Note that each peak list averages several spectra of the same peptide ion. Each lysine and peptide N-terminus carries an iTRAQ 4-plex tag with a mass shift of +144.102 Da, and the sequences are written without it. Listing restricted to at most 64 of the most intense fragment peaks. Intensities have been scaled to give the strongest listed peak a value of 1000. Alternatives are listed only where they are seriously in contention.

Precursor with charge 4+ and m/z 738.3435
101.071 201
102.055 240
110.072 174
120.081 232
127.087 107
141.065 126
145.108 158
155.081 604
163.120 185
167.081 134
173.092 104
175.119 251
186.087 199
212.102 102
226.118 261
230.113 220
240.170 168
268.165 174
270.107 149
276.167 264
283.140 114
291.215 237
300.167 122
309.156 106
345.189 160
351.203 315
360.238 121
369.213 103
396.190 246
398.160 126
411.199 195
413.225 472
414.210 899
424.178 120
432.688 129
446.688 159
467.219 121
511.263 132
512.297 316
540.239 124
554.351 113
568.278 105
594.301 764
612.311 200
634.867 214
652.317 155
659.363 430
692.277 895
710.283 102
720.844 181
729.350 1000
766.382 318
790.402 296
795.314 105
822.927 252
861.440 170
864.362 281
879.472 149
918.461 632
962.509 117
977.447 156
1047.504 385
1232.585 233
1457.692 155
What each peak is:
- 175.119: y1
- 276.167: y2
- 413.225: y3
- 512.297: y4
- 659.363: y5
- 790.402: y6
- 861.440: y7
- 918.461: y8
- 1047.504: y9
- 1232.585: y11
- 652.317: y12^2
- 1457.692: y14
- 729.350: y14^2
- 345.189: b2
- 710.283: b5
- 864.362: b7
- 977.447: b8
- 720.844: y14-NH3^2
- 414.210: b3-H3PO4
- 511.263: b4-H3PO4
- 612.311: b5-H3PO4
- 692.277: b5-H2O
- 766.382: b7-H3PO4
- 879.472: b8-H3PO4
- 127.087: internal PG-CO
- 155.081: internal PG
- 186.087: internal QG
- 212.102: internal TQ-H2O
- 226.118: internal PGA
- 230.113: internal TQ
- 268.165: internal PGL
- 283.140: internal PGAG
- 369.213: internal TPGL
- 411.199: internal PGAGQ
- 540.239: internal PGAGQE
- 101.071: imm. Q
- 102.055: imm. E
- 110.072: imm. H
- 120.081: imm. F
- 145.108: whole tag
Best match: AES[+79.9663]PTPGLTQGTEPGAGQEGAMFVHTR, probability 0.99
Elemental formula: C119[13C]3H193N35[15N]O45PS
Monoisotopic mass: 2949.3450 Da
Explained intensity: 73%
Bonds covered: 16 of 26
Source protein: Vacuolar fusion protein MON1 homolog A (Mon1a, Q6PDG8)
Taxon: Mus musculus

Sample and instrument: Sample organism: Mus musculus. Frag. method: HCD.